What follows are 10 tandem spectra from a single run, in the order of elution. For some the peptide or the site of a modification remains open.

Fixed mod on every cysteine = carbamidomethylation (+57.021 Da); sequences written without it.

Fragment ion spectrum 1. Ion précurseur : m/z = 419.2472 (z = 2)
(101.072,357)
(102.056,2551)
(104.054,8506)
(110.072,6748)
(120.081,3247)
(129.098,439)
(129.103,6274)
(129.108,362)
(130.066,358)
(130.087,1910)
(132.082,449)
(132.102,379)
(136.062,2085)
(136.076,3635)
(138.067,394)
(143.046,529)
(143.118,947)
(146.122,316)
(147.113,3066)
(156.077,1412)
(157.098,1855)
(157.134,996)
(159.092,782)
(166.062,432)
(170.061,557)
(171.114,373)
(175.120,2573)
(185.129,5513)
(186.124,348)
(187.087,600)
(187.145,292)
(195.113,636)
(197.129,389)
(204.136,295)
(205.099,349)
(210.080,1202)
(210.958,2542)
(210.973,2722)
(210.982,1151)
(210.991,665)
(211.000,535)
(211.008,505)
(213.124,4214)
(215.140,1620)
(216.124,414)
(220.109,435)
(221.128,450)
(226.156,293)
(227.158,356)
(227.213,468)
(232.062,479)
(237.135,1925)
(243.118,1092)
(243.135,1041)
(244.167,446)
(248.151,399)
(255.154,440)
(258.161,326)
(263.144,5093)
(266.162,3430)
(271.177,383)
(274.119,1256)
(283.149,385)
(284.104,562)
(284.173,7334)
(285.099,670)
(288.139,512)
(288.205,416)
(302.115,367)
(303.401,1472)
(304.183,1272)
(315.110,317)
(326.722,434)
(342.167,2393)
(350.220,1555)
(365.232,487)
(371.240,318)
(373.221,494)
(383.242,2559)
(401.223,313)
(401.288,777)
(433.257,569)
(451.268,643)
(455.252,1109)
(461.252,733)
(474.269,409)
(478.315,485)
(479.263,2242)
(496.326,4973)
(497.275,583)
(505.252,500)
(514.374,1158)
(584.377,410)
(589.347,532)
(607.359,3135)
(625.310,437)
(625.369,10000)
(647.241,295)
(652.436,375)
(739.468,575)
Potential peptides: {"[Formyl]-AIELVHK": "strong"}
Bond coverage: 5 of 6; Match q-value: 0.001; Species: Drosophila melanogaster
Fragment matches: 147.11 y1 | 284.17 y2 | 383.24 y3 | 496.33 y4 | 625.37 y5 | 213.12 b2 | 342.17 b3 | 455.25 b4 | 129.10 y1-18 | 130.09 y1-17 | 266.16 y2-18 | 365.23 y3-18 | 478.32 y4-18 | 607.36 y5-18 | 304.18 y5-18^2 | 195.11 b2-18 | 185.13 a2 | 350.22 internal LVH | 479.26 internal ELVH | 102.06 imm(E) | 110.07 imm(H)

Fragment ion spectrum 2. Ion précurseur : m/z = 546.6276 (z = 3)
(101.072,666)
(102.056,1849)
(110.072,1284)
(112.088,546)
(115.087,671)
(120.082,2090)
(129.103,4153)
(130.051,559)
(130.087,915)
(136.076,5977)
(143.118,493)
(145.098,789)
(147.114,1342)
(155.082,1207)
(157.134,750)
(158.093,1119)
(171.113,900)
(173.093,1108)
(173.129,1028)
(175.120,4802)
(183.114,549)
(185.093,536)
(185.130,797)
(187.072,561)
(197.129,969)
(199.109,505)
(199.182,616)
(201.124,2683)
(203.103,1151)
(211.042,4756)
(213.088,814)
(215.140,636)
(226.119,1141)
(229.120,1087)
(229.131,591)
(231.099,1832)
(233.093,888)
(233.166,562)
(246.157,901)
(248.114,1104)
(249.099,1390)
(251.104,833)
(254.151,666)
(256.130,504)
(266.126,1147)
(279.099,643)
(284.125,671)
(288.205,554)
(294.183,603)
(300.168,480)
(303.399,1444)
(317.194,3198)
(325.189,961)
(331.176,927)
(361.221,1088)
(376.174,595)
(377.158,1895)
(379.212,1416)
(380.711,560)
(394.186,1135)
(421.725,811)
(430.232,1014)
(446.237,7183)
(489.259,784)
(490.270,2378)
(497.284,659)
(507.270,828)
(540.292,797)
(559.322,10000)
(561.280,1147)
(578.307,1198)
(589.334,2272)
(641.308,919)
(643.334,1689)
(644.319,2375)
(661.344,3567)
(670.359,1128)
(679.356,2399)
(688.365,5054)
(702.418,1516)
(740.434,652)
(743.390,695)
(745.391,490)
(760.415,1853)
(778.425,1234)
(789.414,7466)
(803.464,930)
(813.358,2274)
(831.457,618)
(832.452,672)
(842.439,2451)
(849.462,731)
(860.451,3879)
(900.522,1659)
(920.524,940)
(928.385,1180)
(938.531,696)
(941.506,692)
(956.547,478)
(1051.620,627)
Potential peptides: {"QHQIATVATEIEAAR": "very strong"}
Bond coverage: 13 of 14; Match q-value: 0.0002
Fragment matches: 175.12 y1 | 246.16 y2 | 317.19 y3 | 446.24 y4 | 559.32 y5 | 688.37 y6 | 789.41 y7 | 860.45 y8 | 266.13 b2 | 394.19 b3 | 507.27 b4 | 578.31 b5 | 679.36 b6 | 778.43 b7 | 849.46 b8 | 661.34 b12^2 | 158.09 y1-17 | 229.13 y2-17 | 300.17 y3-17 | 670.36 y6-18 | 842.44 y8-18 | 421.73 y8-18^2 | 941.51 y9-18 | 248.11 b2-18 | 249.10 b2-17 | 376.17 b3-18 | 377.16 b3-17 | 489.26 b4-18 | 561.28 b5-17 | 331.18 b6-18^2 | 760.42 b7-18 | 380.71 b7-18^2 | 831.46 b8-18 | 101.07 a1 | 143.12 internal VA-28 | 145.10 internal AT-28 | 155.08 internal AT-18 | 157.13 internal IA-28 | 171.11 internal VA | 173.09 internal AT | 173.13 internal TV-28 | 183.11 internal TV-18 | 185.13 internal IA | 201.12 internal TV | 203.10 internal TE-28 | 213.09 internal TE-18 | 231.10 internal TE | 379.21 internal HQI | 102.06 imm(E) | 110.07 imm(H) | 112.09 imm(R-17)

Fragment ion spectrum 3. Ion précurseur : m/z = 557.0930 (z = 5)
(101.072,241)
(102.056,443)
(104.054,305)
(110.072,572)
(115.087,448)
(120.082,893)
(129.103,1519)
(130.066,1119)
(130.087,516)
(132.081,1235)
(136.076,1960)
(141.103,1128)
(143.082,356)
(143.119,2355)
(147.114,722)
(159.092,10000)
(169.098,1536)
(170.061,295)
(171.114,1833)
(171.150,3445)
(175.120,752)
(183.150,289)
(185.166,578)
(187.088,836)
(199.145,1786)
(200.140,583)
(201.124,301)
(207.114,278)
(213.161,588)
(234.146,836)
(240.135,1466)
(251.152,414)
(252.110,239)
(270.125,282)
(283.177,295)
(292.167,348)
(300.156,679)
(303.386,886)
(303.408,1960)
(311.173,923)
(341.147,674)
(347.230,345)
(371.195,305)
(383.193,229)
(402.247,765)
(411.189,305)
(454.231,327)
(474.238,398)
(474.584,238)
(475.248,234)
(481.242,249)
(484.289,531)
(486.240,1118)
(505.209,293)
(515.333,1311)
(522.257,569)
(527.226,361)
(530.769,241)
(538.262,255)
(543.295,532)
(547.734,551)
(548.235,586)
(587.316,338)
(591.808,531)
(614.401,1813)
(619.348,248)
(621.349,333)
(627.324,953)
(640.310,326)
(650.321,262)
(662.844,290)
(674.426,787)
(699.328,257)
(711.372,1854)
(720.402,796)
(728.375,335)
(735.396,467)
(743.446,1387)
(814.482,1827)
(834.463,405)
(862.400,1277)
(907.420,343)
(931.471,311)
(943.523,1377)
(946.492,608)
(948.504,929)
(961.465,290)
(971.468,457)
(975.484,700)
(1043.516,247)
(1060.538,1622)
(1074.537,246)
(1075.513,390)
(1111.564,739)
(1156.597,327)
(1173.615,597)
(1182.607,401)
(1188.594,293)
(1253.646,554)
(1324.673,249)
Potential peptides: {"VVYKETPENLWPAAAYNVNHHLSK via the M+1 peak": "very strong"}
Bond coverage: 19 of 23; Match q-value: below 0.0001; Species: Drosophila melanogaster
Fragment matches: 147.11 y1 | 234.15 y2 | 347.23 y3 | 484.29 y4 | 621.35 y5 | 735.40 y6 | 834.46 y7 | 948.50 y8 | 1111.56 y9 | 371.20 y9^3 | 1182.61 y10 | 591.81 y10^2 | 1253.65 y11 | 627.32 y11^2 | 1324.67 y12 | 662.84 y12^2 | 711.37 y13^2 | 474.58 y13^3 | 199.15 b2 | 619.35 b5 | 720.40 b6 | 946.49 b8 | 1060.54 b9 | 530.77 b9^2 | 1173.62 b10 | 587.32 b10^2 | 129.10 y1-18 | 130.09 y1-17 | 931.47 y8-17 | 1043.52 b9-17 | 522.26 b9-17^2 | 1156.60 b10-17 | 171.15 a2 | 115.09 internal AA-28 | 141.10 internal PA-28 | 143.08 internal AA | 169.10 internal PA | 201.12 internal LS | 240.14 internal PAA | 251.15 internal HL | 252.11 internal NH | 292.17 internal YK | 311.17 internal PAAA | 341.15 internal PEN | 454.23 internal PENL | 474.24 internal PAAAY | 640.31 internal PENLW | 102.06 imm(E) | 110.07 imm(H) | 136.08 imm(Y) | 159.09 imm(W)

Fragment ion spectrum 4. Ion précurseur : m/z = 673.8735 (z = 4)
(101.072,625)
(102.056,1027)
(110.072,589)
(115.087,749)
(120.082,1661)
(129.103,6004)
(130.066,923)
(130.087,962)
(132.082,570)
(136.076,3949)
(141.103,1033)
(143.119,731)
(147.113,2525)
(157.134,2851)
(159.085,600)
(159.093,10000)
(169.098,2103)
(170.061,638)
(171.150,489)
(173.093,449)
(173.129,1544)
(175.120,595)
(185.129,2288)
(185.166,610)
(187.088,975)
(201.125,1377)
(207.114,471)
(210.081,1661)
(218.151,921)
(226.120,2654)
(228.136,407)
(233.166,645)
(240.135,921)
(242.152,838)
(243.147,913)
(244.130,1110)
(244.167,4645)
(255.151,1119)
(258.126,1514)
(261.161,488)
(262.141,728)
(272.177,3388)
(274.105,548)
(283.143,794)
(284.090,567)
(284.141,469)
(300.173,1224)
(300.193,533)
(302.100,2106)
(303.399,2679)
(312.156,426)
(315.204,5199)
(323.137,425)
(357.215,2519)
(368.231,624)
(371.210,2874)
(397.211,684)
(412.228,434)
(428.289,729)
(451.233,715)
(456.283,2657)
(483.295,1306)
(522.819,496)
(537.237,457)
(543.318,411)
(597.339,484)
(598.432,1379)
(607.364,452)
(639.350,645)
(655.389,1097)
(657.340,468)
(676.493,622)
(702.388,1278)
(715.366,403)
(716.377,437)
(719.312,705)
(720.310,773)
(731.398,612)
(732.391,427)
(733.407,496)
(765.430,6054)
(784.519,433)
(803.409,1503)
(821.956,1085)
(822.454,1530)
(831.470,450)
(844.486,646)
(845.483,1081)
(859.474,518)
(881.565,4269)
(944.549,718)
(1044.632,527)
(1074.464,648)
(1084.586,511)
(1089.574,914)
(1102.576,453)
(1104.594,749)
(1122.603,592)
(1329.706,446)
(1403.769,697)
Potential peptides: {"LAWLFSSNKPAAPALDNKPANPAPAK via the M+3 peak": "strong"}
Bond coverage: 11 of 25; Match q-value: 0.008; Species: Drosophila melanogaster
Fragment matches: 147.11 y1 | 218.15 y2 | 315.20 y3 | 483.30 y5 | 242.15 y5^2 | 597.34 y6 | 765.43 y8 | 1122.60 y11 | 1403.77 y14 | 702.39 y14^2 | 821.96 y17^2 | 185.13 b2 | 371.21 b3 | 129.10 y1-18 | 130.09 y1-17 | 201.13 y2-17 | 368.23 y4-18 | 1104.59 y11-18 | 157.13 a2 | 240.14 internal PAA | 283.14 internal PAN | 397.21 internal PALD | 451.23 internal PANPA | 639.35 internal PALDNK | 120.08 imm(F) | 159.09 imm(W) | 822.45 y17^2+i

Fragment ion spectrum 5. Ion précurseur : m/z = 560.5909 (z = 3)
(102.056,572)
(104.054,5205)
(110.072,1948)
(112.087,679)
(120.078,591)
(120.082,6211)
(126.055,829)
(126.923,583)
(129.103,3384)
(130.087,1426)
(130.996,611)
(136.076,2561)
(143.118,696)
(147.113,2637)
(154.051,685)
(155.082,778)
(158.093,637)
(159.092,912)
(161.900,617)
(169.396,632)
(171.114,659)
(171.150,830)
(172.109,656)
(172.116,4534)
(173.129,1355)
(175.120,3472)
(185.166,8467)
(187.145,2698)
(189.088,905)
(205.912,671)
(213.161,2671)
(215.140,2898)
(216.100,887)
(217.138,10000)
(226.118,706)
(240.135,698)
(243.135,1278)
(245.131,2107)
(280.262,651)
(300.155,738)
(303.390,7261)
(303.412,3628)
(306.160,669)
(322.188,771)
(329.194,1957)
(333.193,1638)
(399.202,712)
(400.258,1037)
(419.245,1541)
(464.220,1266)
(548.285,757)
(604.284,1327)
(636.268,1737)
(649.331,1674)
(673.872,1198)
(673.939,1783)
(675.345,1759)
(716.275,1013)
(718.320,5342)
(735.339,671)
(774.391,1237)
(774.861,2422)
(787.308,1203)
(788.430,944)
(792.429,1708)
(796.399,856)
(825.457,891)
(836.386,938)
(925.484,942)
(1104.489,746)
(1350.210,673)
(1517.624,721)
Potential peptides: {"MLGYDNAPFTELMR with a sodium ion in place of a proton (+21.982 Da); the site is not settled": "strong"}
Fragment matches: 175.12 y1 | 306.16 y2 | 419.25 y3 | 548.29 y4 | 649.33 y5 | 796.40 y6 | 718.32 y12^2 | 774.86 y13^2 | 245.13 b2 | 716.28 b6 | 787.31 b7 | 158.09 y1-17 | 217.14 a2 | 102.06 imm(E) | 104.05 imm(M) | 112.09 imm(R-17) | 120.08 imm(F) | 136.08 imm(Y)

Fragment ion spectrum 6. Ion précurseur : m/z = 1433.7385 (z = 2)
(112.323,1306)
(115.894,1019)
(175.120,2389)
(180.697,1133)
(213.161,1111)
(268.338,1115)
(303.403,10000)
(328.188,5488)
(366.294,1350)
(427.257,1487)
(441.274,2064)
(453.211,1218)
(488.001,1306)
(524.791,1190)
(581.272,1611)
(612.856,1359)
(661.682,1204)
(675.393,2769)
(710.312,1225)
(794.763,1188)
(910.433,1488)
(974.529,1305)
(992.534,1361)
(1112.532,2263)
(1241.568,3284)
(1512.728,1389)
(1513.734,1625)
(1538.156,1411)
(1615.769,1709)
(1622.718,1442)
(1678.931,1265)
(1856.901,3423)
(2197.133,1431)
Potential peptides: {"LDVLVNNAGIIETGTIETTSLEQYDR via the M+2 peak": "moderate", "LDVLVN[Deamidated]NAGIIETGTIETTSLEQYDR via the M+1 peak": "very weak"}
Either deamidation, or the instrument picked a heavier isotope.
Fragment matches under the best match: 175.12 y1 | 453.21 y3 | 581.27 y4 | 710.31 y5 | 910.43 y7 | 1112.53 y9 | 1241.57 y10 | 1512.73 y13 | 328.19 b3 | 441.27 b4 | 427.26 internal DVLV | 1513.73 y13+i

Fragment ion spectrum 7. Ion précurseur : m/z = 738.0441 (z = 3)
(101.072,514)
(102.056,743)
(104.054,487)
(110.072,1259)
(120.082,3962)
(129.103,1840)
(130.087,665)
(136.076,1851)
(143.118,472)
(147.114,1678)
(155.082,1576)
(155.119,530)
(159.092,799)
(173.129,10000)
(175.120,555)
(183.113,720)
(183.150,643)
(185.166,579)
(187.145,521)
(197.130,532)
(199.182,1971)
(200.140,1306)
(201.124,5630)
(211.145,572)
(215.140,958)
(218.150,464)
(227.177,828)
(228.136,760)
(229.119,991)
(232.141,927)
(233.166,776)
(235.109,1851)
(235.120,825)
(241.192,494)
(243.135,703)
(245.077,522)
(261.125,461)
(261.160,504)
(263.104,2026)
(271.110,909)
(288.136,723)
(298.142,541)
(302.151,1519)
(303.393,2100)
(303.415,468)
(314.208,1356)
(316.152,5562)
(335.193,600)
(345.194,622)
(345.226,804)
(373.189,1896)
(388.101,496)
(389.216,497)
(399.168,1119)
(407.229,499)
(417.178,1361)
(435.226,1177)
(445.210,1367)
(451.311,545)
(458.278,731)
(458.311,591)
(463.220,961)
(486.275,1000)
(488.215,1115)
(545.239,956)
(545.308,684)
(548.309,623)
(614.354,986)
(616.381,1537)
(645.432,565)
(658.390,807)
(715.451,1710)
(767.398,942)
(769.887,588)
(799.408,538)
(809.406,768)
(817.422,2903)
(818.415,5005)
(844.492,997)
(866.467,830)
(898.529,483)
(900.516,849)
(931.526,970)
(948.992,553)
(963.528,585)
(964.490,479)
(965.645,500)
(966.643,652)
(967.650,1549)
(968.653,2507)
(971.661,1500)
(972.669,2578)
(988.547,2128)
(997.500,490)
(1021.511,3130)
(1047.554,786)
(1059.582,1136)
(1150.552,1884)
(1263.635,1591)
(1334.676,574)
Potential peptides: {"SLDFLPGFALEGFPNRDSTK via the M+1 peak": "very strong"}
Bond coverage: 13 of 19; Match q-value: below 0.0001
Fragment matches: 147.11 y1 | 335.19 y3 | 817.42 y7 | 964.49 y8 | 1021.51 y9 | 1150.55 y10 | 1263.64 y11 | 1334.68 y12 | 769.89 y14^2 | 818.42 y15^2 | 201.12 b2 | 316.15 b3 | 463.22 b4 | 129.10 y1-18 | 130.09 y1-17 | 799.41 y7-18 | 809.41 y15-18^2 | 997.50 y18-17^2 | 183.11 b2-18 | 298.14 b3-18 | 445.21 b4-18 | 173.13 a2 | 435.23 a4 | 302.15 internal PGF | 373.19 internal PGFA | 486.28 internal PGFAL | 102.06 imm(E) | 120.08 imm(F)

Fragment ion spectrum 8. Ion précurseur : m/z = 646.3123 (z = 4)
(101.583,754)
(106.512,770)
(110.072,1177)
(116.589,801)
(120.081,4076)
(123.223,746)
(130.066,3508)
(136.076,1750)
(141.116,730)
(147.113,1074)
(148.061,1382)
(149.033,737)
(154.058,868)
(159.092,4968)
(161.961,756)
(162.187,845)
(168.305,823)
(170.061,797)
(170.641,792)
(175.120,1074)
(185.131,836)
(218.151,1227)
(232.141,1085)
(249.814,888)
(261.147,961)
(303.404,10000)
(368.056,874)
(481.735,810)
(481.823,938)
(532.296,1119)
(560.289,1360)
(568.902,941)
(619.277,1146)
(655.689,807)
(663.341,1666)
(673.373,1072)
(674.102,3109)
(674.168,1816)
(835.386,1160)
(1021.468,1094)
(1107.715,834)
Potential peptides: {"IPYWLIGNSWNTDWGDHGFFR via the M+1 peak": "strong"}
Bond coverage: 7 of 20; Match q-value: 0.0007; Species: Drosophila melanogaster
Fragment matches: 175.12 y1 | 663.34 y5 | 835.39 y7 | 1021.47 y8 | 619.28 y10^2 | 560.29 b4 | 673.37 b5 | 532.30 a4 | 110.07 imm(H) | 120.08 imm(F) | 136.08 imm(Y) | 159.09 imm(W)

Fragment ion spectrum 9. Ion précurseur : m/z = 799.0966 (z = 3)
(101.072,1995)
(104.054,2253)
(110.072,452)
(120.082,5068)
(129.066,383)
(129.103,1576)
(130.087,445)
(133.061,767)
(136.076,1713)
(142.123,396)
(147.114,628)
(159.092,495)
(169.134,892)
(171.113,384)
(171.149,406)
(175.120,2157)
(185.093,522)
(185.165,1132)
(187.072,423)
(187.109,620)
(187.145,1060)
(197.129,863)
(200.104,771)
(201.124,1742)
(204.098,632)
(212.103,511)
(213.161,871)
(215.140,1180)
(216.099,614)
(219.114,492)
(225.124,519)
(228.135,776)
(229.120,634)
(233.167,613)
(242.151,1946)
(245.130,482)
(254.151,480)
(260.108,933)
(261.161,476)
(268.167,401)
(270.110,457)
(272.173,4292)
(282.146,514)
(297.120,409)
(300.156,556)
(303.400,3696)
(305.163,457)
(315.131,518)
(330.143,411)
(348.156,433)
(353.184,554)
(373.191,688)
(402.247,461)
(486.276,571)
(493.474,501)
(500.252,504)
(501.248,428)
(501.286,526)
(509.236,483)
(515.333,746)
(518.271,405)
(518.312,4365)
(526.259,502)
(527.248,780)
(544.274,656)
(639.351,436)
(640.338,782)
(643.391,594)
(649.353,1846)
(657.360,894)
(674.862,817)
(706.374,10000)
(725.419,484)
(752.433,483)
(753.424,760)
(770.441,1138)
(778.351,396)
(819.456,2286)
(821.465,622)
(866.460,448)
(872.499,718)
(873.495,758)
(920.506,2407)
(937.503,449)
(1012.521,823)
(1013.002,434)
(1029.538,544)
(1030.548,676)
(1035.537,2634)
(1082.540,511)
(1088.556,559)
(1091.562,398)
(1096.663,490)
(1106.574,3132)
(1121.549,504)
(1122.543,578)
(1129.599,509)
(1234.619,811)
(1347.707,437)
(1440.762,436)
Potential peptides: {"LTTNNLLM[Oxidation]QLQADTIGMPVFR via the M+3 peak": "strong"}
Bond coverage: 14 of 20; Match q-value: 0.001; Species: Drosophila melanogaster
Fragment matches: 175.12 y1 | 518.31 y4 | 649.35 y5 | 706.37 y6 | 819.46 y7 | 920.51 y8 | 1035.54 y9 | 518.27 y9^2 | 1106.57 y10 | 1234.62 y11 | 1347.71 y12 | 215.14 b2 | 544.27 b5 | 657.36 b6 | 770.44 b7 | 305.16 y2-17 | 501.29 y4-17 | 1088.56 y10-18 | 197.13 b2-18 | 526.26 b5-18 | 527.25 b5-17 | 639.35 b6-18 | 640.34 b6-17 | 752.43 b7-18 | 753.42 b7-17 | 187.15 a2 | 171.11 internal IG | 187.07 internal AD | 200.10 internal QA | 216.10 internal TN | 228.14 internal NL | 242.15 internal QL | 315.13 internal QAD | 330.14 internal TNN | 101.07 imm(Q) | 104.05 imm(M) | 120.08 imm(F)

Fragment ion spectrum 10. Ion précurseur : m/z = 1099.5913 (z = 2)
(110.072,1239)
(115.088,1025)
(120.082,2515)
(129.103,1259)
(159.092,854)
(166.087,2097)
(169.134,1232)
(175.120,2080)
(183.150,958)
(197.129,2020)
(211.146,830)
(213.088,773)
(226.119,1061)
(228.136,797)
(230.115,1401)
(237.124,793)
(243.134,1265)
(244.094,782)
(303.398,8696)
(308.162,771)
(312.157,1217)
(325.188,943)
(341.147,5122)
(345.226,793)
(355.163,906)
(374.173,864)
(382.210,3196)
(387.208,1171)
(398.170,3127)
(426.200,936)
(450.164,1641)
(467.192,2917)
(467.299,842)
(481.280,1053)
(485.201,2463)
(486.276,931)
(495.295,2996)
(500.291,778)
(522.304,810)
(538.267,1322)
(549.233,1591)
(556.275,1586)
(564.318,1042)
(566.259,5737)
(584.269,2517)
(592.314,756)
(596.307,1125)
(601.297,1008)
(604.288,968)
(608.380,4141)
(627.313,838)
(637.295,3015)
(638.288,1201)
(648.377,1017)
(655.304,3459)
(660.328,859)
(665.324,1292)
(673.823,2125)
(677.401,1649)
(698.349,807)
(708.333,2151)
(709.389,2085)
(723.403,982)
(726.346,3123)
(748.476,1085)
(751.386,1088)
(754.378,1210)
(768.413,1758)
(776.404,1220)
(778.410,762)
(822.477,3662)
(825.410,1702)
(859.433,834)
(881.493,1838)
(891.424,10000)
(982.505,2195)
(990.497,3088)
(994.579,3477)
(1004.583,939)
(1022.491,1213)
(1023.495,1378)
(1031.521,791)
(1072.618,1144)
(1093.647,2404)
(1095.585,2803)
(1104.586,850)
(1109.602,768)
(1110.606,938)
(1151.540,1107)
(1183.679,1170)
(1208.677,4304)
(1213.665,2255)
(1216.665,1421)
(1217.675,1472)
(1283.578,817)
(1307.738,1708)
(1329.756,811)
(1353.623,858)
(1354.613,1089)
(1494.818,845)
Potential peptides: {"DVPVGQLLCIIVPDQGSVAAF": "very strong"}
Bond coverage: 11 of 20; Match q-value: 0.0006; Species: Drosophila melanogaster
Fragment matches: 166.09 y1 | 237.12 y2 | 308.16 y3 | 891.42 y9 | 990.50 y10 | 1216.67 y12 | 312.16 b3 | 596.31 b6 | 709.39 b7 | 822.48 b8 | 982.51 b9 | 1095.59 b10 | 1208.68 b11 | 1307.74 b12 | 341.15 internal PDQ | 382.21 internal PVGQ | 387.21 internal LLC | 398.17 internal PDQG | 485.20 internal PDQGS | 486.28 internal CIIV | 495.30 internal PVGQL | 500.29 internal LLCI | 584.27 internal PDQGSV | 608.38 internal PVGQLL | 120.08 imm(F) | 1217.68 y12+i

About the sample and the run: Organism(s): Drosophila melanogaster. Peptides were generated by digestion with trypsin. Peptides were fragmented with HCD.